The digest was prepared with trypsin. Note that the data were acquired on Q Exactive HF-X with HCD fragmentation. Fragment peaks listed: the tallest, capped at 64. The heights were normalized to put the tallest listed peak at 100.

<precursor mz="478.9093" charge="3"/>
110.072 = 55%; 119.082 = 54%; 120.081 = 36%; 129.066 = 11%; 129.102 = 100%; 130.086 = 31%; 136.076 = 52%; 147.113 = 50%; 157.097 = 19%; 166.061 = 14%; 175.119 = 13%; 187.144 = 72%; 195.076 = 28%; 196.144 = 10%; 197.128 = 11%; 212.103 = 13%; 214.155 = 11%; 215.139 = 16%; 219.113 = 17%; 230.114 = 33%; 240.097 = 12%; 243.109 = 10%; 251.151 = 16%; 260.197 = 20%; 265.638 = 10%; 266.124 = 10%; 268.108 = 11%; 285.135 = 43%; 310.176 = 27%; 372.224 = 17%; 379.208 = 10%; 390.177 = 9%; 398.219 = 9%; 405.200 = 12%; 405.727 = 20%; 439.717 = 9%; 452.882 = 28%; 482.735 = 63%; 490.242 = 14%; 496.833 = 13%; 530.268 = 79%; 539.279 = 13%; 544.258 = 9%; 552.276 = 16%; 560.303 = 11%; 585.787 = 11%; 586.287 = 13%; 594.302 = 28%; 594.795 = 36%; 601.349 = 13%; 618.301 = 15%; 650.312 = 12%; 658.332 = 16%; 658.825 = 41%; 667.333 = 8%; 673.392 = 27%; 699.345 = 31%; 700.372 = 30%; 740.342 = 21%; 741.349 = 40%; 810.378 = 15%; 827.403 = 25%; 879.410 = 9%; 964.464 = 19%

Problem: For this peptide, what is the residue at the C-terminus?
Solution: That is lysine (K).

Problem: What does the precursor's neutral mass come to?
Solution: 1433.706 Da, which is the difference m/z − 1.00728 multiplied by 3.

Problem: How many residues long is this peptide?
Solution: It has 11 residues.

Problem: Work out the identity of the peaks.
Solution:
- y1 +K, 147.113
- y2 +Y, 310.176
- y4 +NQ, 552.276
- y5 +F, 699.345
- y6 +Q, 827.403
- y7 +H, 964.464
- y7²⁺, 482.735
- y8²⁺ +I, 539.279
- y10²⁺ +QQ, 667.333
- b2 +TQ, 230.114
- y1-H2O, 129.102
- y1-NH3, 130.086
- y6-NH3, 810.378
- y9-NH3²⁺, 594.795
- y10-NH3²⁺, 658.825
- b2-H2O, 212.103
- b8-H2O²⁺, 490.242
- internal QIH, 379.208
- internal QFN, 390.177
- Imm-H, 110.072
- Imm-F, 120.081
- Imm-Y, 136.076

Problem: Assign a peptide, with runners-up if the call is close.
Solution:
- TQQIHQFNQYK (confidence 0.99)
Probable second peptide in the scan: FHLSTPQK (2+), giving b2 285.135, y3 372.224, b3 398.219, y5 560.303, y6 673.392